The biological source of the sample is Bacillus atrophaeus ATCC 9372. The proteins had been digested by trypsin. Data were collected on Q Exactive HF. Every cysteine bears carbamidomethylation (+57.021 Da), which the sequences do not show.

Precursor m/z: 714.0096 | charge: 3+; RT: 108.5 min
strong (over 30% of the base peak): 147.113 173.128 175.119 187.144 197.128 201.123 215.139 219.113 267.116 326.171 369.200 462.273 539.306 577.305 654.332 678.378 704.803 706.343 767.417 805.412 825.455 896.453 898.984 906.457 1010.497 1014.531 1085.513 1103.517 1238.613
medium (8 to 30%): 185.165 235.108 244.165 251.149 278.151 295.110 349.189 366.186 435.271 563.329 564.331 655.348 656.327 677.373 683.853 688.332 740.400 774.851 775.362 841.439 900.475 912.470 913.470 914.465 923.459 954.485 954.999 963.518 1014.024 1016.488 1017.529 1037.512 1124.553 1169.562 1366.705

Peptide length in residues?
The peptide has 19 residues.

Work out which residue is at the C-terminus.
Lysine, written K.

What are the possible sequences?
YMALLHDTASMTVEDLAMK - 99%

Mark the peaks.
147.113 is y1; 267.116 is a2; 278.151 is y2; 295.110 is b2; 349.189 is y3; 435.271 is internal ALLH; 462.273 is y4; 577.305 is y5; 688.332 is y6-H2O; 706.343 is y6; 774.851 is y14++; 805.412 is y7; 906.457 is y8; 914.465 is y17-H2O++; 923.459 is y17++; 1016.488 is b9; 1037.512 is y9; 1085.513 is b10-H2O; 1103.517 is b10
Likely also present: LTEFGIIKDLNEIDGIGHR, charge 3, m/z 714.05; its peaks: 175.119 is y1; 215.139 is b2; 369.200 is y3; 539.306 is y5; 654.332 is y6; 767.417 is y7; 896.453 is y8; 1010.497 is y9; 1238.613 is y11; 1366.705 is y12